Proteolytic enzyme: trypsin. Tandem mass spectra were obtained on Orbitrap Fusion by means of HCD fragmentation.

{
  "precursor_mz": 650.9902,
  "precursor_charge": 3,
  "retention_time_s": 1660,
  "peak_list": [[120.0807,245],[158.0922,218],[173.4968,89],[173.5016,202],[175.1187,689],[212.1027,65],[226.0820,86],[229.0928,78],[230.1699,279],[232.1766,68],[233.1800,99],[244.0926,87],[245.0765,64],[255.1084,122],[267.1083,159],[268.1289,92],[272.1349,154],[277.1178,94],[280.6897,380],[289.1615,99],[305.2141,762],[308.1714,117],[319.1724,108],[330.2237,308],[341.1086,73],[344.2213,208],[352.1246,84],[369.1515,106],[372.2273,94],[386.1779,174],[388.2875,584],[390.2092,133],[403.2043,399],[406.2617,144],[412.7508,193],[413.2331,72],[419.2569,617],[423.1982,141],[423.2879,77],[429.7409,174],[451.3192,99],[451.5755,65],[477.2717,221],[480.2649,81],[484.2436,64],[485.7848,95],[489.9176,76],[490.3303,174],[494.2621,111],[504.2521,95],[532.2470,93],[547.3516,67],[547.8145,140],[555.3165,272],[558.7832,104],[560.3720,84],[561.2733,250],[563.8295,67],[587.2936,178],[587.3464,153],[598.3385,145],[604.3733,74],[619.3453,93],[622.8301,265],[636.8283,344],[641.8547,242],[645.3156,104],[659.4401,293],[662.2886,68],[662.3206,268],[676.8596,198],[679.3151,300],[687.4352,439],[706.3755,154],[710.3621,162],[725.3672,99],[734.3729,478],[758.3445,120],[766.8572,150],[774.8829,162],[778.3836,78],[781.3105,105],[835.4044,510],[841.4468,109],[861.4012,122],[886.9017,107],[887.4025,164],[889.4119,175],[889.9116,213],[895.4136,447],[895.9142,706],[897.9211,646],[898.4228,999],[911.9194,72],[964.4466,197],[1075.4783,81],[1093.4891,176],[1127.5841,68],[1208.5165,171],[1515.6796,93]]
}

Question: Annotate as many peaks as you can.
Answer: [(175.12, "y1 +R"), (289.16, "y2 +N"), (403.20, "y3 +N"), (532.25, "y4 +E"), (679.32, "y5 +F"), (778.38, "y6 +V"), (835.40, "y7 +G"), (964.45, "y8 +E"), (1093.49, "y9 +E"), (1208.52, "y10 +D"), (766.86, "y13(2+) +PAR"), (419.26, "b1 +(tmtpro)-N"), (587.35, "b3 +PA"), (372.23, "b4(2+) +R"), (429.74, "b5(2+) +D"), (494.26, "b6(2+) +E"), (558.78, "b7(2+) +E"), (587.29, "b8(2+) +G"), (636.83, "b9(2+) +V"), (710.36, "b10(2+) +F"), (774.88, "b11(2+) +E"), (158.09, "y1-NH3"), (272.13, "y2-NH3"), (386.18, "y3-NH3"), (662.29, "y5-NH3"), (1075.48, "y9-H2O"), (1515.68, "y13-NH3"), (758.34, "y13-NH3(2+)"), (841.45, "b5-NH3"), (645.32, "p-NH3(3+)"), (120.08, "imm. F"), (305.21, "cleaved tag")]

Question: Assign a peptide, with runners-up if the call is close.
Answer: (tmtpro)-NPARDEEGVFENNR
Assignment confidence: confident